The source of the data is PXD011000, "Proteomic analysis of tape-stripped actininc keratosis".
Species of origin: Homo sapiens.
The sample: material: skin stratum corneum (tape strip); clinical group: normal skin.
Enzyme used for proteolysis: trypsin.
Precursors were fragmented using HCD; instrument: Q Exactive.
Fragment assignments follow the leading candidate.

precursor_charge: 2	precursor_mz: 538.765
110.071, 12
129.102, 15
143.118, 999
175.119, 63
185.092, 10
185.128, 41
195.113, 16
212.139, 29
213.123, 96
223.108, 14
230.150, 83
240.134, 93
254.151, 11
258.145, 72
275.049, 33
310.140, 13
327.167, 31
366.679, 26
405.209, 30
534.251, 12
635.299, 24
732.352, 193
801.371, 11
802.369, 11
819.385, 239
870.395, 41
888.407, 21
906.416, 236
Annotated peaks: y1 +R = 175.119, y3 +TE = 405.209, y4 +E = 534.251, y5 +T = 635.299, y6 +P = 732.352, y6(2+) = 366.679, y7 +S = 819.385, y8 +S = 906.416, b2 +(cam)-IS = 258.145, y7-H2O = 801.371, y8-H2O = 888.407, b2-H2O = 240.134, b3-H2O = 327.167, a1 = 143.118, a2 = 230.150, internal SP = 185.092
Call: (cam)-ISSPTETER
Probability: 80%
Observed mass: 1075.515 Da